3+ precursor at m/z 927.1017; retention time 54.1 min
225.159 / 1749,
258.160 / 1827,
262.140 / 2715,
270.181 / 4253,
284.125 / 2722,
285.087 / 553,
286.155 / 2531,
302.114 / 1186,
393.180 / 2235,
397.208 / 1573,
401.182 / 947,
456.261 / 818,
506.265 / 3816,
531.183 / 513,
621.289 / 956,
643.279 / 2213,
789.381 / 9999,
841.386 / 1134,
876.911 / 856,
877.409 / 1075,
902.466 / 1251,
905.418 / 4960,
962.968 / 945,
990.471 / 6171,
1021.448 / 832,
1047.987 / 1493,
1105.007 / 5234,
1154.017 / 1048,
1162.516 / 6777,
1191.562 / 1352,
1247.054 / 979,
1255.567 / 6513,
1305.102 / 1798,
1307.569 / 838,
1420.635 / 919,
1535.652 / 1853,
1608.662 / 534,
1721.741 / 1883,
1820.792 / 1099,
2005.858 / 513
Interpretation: AVVWDNDGLGASYRDEEIPADLMDK (prob. 99%)
Molecular formula: C120H183N31O43S; Calculated mass: 2778.2807 Da; Mass error: +0.9 ppm; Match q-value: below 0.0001; Species: Caulobacter vibrioides; Observed mass: 2778.283 Da
Labelled peaks:
225.159 / 1749 ?,
258.160 / 1827 VW-CO internal,
262.140 / 2715 y2,
270.181 / 4253 b3,
284.125 / 2722 PAD internal,
285.087 / 553 ?,
286.155 / 2531 VW internal,
302.114 / 1186 WD internal,
393.180 / 2235 y3,
397.208 / 1573 IPAD internal,
401.182 / 947 VWD internal,
456.261 / 818 b4,
506.265 / 3816 y4,
531.183 / 513 WDND internal,
621.289 / 956 y5,
643.279 / 2213 PADLMD internal,
789.381 / 9999 y7,
841.386 / 1134 y14++,
876.911 / 856 y15++,
877.409 / 1075 y15++ isotope,
902.466 / 1251 y8,
905.418 / 4960 y16++,
962.968 / 945 ?,
990.471 / 6171 y18++,
1021.448 / 832 ?,
1047.987 / 1493 y19++,
1105.007 / 5234 y20++,
1154.017 / 1048 y21-NH3++,
1162.516 / 6777 y21++,
1191.562 / 1352 ?,
1247.054 / 979 y22-NH3++,
1255.567 / 6513 y22++,
1305.102 / 1798 y23++,
1307.569 / 838 ?,
1420.635 / 919 ?,
1535.652 / 1853 ?,
1608.662 / 534 ?,
1721.741 / 1883 ?,
1820.792 / 1099 ?,
2005.858 / 513 ?

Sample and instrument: The specimen is from Caulobacter vibrioides. Sample details: strain: NA1000 derivative; material: cells; extract: anti-FLAG co-immunoprecipitation after formaldehyde crosslinking. The protease used was trypsin. Instrument and fragmentation method: Q Exactive Plus, HCD.